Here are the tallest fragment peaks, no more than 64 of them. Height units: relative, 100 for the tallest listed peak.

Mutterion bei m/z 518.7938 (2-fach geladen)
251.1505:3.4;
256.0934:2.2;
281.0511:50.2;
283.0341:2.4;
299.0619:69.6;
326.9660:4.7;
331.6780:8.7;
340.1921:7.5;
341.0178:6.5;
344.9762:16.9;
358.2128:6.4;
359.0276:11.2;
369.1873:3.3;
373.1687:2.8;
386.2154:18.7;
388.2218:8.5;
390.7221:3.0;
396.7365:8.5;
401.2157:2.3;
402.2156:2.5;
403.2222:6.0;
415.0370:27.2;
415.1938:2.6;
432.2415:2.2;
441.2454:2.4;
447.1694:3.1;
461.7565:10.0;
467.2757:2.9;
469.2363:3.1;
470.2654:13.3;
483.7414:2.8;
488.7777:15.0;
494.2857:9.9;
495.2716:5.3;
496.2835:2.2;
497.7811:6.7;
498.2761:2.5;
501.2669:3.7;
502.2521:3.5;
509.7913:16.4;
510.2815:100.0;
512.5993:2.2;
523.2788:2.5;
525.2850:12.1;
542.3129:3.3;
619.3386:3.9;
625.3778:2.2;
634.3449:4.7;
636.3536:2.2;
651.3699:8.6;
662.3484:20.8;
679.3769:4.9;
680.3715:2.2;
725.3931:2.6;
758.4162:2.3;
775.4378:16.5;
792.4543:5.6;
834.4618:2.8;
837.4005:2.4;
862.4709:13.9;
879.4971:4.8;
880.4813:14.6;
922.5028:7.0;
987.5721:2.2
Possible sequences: {"PFLHRPNR": "99%"}
Chemical formula: C47H73N17O10 | Theoretical neutral mass: 1035.5726 Da | Mass error: +0.4 ppm | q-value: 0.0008 | From protein: Uncharacterized protein (MXAN_0810, Q1DE50) | Location: 7-14 | Taxon: Myxococcus xanthus | Observed mass: 1035.573 Da
Fragment assignments:
251.1505:3.4 <int(LH)>;
256.0934:2.2 <n/a>;
281.0511:50.2 <n/a>;
283.0341:2.4 <n/a>;
299.0619:69.6 <n/a>;
326.9660:4.7 <n/a>;
331.6780:8.7 <y5-NH3++>;
340.1921:7.5 <y5++>;
341.0178:6.5 <n/a>;
344.9762:16.9 <n/a>;
358.2128:6.4 <b3>;
359.0276:11.2 <n/a>;
369.1873:3.3 <y3-NH3>;
373.1687:2.8 <n/a>;
386.2154:18.7 <y3>;
388.2218:8.5 <y6-NH3++>;
390.7221:3.0 <n/a>;
396.7365:8.5 <y6++>;
401.2157:2.3 <n/a>;
402.2156:2.5 <n/a>;
403.2222:6.0 <n/a>;
415.0370:27.2 <n/a>;
415.1938:2.6 <n/a>;
432.2415:2.2 <n/a>;
441.2454:2.4 <n/a>;
447.1694:3.1 <n/a>;
461.7565:10.0 <y7-NH3++>;
467.2757:2.9 <a4>;
469.2363:3.1 <n/a>;
470.2654:13.3 <y7++>;
483.7414:2.8 <n/a>;
488.7777:15.0 <n/a>;
494.2857:9.9 <n/a>;
495.2716:5.3 <b4>;
496.2835:2.2 <n/a>;
497.7811:6.7 <n/a>;
498.2761:2.5 <n/a>;
501.2669:3.7 <n/a>;
502.2521:3.5 <n/a>;
509.7913:16.4 <parent-H2O++>;
510.2815:100.0 <parent-NH3++>;
512.5993:2.2 <n/a>;
523.2788:2.5 <n/a>;
525.2850:12.1 <y4-NH3>;
542.3129:3.3 <y4>;
619.3386:3.9 <n/a>;
625.3778:2.2 <n/a>;
634.3449:4.7 <b5-NH3>;
636.3536:2.2 <n/a>;
651.3699:8.6 <b5>;
662.3484:20.8 <y5-NH3>;
679.3769:4.9 <y5>;
680.3715:2.2 <n/a>;
725.3931:2.6 <n/a>;
758.4162:2.3 <n/a>;
775.4378:16.5 <y6-NH3>;
792.4543:5.6 <y6>;
834.4618:2.8 <n/a>;
837.4005:2.4 <n/a>;
862.4709:13.9 <b7>;
879.4971:4.8 <n/a>;
880.4813:14.6 <n/a>;
922.5028:7.0 <y7-NH3>;
987.5721:2.2 <n/a>

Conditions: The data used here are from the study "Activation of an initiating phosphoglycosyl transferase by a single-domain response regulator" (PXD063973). The material is from Myxococcus xanthus DK 1622. Sample details: strain: DK1622 background; material: cells. The peptides result from digestion with trypsin. Data were collected with HCD fragmentation on Orbitrap Exploris 480.